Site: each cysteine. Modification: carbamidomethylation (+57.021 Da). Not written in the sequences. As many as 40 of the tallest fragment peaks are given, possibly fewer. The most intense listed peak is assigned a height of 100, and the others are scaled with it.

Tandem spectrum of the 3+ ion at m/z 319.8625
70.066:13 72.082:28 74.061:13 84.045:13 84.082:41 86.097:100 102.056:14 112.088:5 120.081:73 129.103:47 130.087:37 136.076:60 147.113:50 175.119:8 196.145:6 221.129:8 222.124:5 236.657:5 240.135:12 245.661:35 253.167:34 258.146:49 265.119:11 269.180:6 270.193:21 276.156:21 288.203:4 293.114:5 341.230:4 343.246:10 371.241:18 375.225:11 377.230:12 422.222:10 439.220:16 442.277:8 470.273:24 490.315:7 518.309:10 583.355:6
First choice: LRAELVEK (0.99)
Modifications: none
Elemental formula: C42H76N12O13
Theoretical neutral mass: 956.5655 Da
Bonds covered: 6 of 7
Protein: Pre-mRNA-splicing factor ISY1 homolog (ISY1, Q9ULR0)
Taxon: Homo sapiens
Precursor neutral mass: 956.566 Da
Order not fixed by the main ion series: L1-R2
Labelled peaks:
y1 +K 147.11
y1(2+) 74.06
y2 +E 276.16
y3 +V 375.23
b2 +LR 270.19
b3 +A 341.23
b4 +E 470.27
b5 +L 583.36
y1-18 129.10
y1-17 130.09
y2-18 258.15
b2-17 253.17
a4 442.28
imm. V 72.08
imm. E-18 84.05
imm. K-17 84.08
imm. L/I 86.10
imm. E 102.06
imm. R-17 112.09

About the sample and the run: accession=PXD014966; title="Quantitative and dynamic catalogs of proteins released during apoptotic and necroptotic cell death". Species of origin: Homo sapiens. The sample: treatment: vehicle (DMSO); time: 7 h; method: label-free. Enzyme: trypsin. Precursors were fragmented using HCD.